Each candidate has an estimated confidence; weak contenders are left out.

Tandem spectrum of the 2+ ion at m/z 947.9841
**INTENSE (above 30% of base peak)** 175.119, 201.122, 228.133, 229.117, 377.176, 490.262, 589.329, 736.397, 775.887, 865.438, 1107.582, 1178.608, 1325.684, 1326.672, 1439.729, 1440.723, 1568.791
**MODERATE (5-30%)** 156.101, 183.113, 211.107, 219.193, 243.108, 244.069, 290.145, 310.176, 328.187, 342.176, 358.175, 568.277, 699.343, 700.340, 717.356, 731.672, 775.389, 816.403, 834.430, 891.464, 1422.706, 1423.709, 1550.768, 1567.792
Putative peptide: EVVQNFAK[GG]EFVISDR - 0.99
Calculated mass: 1893.9585 Da
Mass error: -2.5 ppm
Explained intensity: 88%
Bonds covered: 13 of 14
Protein: Coactosin-like protein (Cotl1, Q9CQI6)
Species: Mus musculus
Measured neutral mass: 1893.954 Da
Fragment annotation:
y1: 175.119
y2: 290.145
y3: 377.176
y4: 490.262
y5: 589.329
y6: 736.397
y7: 865.438
y8: 1107.582
y9: 1178.608
y10: 1325.684
y11: 1439.729
y12: 1567.792
b2: 229.117
b3: 328.187
b6: 717.356
y11-NH3: 1422.706
y12-NH3: 1550.768
y12-H2O++: 775.389
y12-NH3++: 775.887
b2-H2O: 211.107
b3-H2O: 310.176
b6-H2O: 699.343
a2: 201.122
VQ internal: 228.133
QN internal: 243.108
VQN internal: 342.176
y11-NH3 M+1: 1423.709
y11 M+1: 1440.723
y12 M+1: 1568.791

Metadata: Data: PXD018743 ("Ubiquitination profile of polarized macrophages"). Organism: Mus musculus. The study profiles protein ubiquitination in mouse macrophages polarized by different stimuli. Macrophages treated with PBS (control), LPS (pro-inflammatory) or IL-4 (alternative stimulation) were subjected to ubiquitin-remnant (K-ε-GG) peptide enrichment and label-free LC-MS/MS, one run per condition. Recorded for this sample: material: macrophages; treatment: interleukin-4; extract: K-ε-GG ubiquitin remnant peptide enrichment. Digestion protease: trypsin. Which instrument and fragmentation? Q Exactive and HCD.